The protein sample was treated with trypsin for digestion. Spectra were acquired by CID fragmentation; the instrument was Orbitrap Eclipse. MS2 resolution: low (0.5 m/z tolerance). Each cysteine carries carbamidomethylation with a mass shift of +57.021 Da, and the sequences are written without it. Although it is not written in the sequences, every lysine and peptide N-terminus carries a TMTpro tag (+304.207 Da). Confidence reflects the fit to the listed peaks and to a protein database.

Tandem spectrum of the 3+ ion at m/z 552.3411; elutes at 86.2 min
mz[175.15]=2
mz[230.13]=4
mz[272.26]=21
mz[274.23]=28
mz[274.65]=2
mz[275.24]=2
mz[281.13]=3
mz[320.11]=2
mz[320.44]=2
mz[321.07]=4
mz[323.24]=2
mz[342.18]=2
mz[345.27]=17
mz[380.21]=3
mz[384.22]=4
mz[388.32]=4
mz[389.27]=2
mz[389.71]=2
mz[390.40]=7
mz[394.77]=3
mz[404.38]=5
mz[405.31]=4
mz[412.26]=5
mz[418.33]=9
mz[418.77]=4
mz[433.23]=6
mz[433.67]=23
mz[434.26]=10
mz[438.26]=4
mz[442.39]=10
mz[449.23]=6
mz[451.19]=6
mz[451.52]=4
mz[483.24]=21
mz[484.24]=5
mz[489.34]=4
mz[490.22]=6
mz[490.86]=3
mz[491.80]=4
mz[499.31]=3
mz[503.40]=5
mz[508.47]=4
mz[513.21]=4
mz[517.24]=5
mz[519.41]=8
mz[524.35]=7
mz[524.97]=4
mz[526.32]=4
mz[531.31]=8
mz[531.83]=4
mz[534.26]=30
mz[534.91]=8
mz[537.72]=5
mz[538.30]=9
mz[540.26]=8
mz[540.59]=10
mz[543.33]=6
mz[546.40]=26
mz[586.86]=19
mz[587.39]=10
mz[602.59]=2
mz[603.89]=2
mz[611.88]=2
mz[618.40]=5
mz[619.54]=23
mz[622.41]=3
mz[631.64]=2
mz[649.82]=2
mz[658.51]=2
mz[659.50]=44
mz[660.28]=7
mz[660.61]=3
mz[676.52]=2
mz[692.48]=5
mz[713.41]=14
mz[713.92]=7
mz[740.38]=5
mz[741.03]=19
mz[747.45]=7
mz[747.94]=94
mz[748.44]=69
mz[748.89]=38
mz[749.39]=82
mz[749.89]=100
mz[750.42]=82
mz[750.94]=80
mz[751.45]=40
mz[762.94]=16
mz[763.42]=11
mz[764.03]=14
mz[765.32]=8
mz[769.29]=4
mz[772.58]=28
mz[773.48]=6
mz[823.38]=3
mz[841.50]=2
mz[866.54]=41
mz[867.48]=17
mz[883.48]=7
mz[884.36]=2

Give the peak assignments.
175.15 = y1; 272.26 = y2; 483.24 = y5; 883.48 = y8; 442.39 = y8 2+; 619.54 = y12 2+; 418.33 = b1; 489.34 = b2; 546.40 = b3; 659.50 = b4; 772.58 = b5; 586.86 = b8 2+; 692.48 = b11 2+; 741.03 = b12 2+; 390.40 = a1; 484.24 = y5 isotope; 773.48 = b5 isotope; 884.36 = y8 isotope

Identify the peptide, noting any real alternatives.
1. LAGLLPFRPGGPR [99%]

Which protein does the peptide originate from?
Protein sirB1 (KY5_5239c, A0A291QFG3), residues 53 to 65.

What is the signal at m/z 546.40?
Identity of m/z 546.40: b3 - the first 3 residues (LAG), charge 1+.

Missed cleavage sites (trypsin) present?
No, none.